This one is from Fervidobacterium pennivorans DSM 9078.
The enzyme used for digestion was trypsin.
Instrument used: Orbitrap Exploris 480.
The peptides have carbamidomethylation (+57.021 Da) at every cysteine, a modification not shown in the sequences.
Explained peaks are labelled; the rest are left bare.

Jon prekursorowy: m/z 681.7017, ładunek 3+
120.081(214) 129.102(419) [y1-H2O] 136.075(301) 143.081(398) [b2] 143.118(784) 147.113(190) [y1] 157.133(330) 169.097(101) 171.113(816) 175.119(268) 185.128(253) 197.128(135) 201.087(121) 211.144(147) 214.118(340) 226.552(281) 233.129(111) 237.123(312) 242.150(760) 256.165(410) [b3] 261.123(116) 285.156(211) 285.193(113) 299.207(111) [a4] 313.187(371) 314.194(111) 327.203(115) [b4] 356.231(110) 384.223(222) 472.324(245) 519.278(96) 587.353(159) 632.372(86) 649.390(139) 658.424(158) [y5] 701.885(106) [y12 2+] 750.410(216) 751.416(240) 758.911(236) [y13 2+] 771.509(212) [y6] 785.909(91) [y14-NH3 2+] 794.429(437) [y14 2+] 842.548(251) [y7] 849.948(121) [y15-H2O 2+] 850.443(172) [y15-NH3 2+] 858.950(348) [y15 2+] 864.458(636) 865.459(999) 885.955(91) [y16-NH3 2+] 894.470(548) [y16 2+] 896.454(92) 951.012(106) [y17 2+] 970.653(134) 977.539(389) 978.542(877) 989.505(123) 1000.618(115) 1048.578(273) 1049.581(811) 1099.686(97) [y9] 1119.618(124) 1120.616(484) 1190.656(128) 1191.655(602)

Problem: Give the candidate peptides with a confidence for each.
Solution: AALAEANGDMEKAIEILRK
Match confidence: high
Not ruled out: none
Probably co-isolated: AVAAAINYDALIR/2 at m/z 680.88, with b2 (171.113), y1 (175.119), b3 (242.150), b4 (313.187), b5 (384.223), y4 (472.324), y5 (587.353), y6 (750.410), y7 (864.458), y8 (977.539), y9 (1048.578), y10 (1119.618), y11 (1190.656)